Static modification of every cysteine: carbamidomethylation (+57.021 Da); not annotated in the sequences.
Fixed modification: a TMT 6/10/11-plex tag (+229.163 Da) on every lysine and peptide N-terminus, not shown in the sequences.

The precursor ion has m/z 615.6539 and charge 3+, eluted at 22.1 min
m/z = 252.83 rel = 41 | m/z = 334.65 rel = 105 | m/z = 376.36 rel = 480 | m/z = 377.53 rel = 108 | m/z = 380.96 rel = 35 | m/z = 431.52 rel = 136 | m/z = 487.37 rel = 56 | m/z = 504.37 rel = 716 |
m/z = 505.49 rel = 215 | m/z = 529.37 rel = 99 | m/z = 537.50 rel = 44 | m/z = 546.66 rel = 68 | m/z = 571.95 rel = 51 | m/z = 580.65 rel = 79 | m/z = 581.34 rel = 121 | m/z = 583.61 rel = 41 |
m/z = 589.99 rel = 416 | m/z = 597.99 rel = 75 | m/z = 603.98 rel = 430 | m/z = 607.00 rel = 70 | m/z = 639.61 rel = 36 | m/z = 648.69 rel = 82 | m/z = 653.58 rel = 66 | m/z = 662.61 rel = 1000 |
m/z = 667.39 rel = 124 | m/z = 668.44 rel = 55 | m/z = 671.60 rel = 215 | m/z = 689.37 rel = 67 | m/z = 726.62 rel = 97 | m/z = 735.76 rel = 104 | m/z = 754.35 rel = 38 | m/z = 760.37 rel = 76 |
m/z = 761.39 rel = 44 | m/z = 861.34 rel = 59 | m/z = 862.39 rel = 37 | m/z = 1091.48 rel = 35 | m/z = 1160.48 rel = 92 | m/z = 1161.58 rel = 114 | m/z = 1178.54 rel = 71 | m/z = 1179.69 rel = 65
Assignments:
- y1 +K, 376.36
- y2 +Q, 504.37
- y2(2+), 252.83
- y3 +Y, 667.39
- y3(2+), 334.65
- y4 +S, 754.35
- b3 +VTV, 529.37
- b4 +C, 689.37
- b5 +A, 760.37
- b6 +T, 861.34
- b6(2+), 431.52
- b8 +DD, 1091.48
- b9 +S, 1178.54
- b9(2+), 589.99
- b10(2+) +Y, 671.60
- b11(2+) +Q, 735.76
- y2-NH3, 487.37
- b9-H2O, 1160.48
- b10-H2O(2+), 662.61
- b11-H2O(2+), 726.62
- y1 13C, 377.53
- y2 13C, 505.49
- y3 13C, 668.44
- b5 13C, 761.39
- b6 13C, 862.39
- b9 13C, 1179.69
Possible sequences:
- VTVCATDDSYQK (0.99)
PTMs: only the fixed ones
Calculated monoisotopic mass: 1843.9392 Da
Error: +0.4 ppm
Matched intensity: 78%
Bonds covered: 8 of 11
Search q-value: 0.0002
From protein: RNA polymerase II elongation factor ELL (Ell, O08856)

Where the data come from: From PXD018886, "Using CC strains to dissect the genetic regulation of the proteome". organism=Mus musculus. Sample conditions: material: liver; strain: Collaborative Cross inbred strains (mixed); mixed: 10 Collaborative Cross mice of both sexes plus pooled reference channel. The proteins had been digested by trypsin. The spectra come from Orbitrap Fusion Lumos, and fragmentation was by CID. Expect fragment mass errors of up to 0.5 m/z.